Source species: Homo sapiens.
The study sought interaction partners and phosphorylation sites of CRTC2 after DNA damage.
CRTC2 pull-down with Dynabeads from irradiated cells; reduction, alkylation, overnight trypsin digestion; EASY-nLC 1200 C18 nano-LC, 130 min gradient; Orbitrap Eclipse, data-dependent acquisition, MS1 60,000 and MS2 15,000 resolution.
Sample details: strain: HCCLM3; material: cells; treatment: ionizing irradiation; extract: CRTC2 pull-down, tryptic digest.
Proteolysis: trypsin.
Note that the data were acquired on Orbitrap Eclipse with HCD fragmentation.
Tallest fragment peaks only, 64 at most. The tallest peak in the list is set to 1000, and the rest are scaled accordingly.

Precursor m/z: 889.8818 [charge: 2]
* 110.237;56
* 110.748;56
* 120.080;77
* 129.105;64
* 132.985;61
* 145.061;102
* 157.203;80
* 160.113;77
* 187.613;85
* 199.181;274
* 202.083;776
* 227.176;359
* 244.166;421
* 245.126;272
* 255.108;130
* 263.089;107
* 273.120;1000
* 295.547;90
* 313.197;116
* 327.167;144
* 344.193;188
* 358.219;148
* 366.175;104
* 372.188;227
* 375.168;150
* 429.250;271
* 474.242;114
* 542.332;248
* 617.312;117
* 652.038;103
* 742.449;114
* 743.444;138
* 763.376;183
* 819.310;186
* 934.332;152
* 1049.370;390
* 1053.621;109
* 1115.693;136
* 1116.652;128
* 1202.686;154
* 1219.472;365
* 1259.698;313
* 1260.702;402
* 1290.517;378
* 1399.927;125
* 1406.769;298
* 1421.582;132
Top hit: LLMMAGIDDC(cys)YTSAR
Probability correct: 80%
Competing matches: nothing close
Annotation: 199.181 is a2 | 227.176 is b2 | 358.219 is b3 | 617.312 is b6 | 819.310 is y6 | 934.332 is y7 | 1049.370 is y8 | 1219.472 is y10 | 1290.517 is y11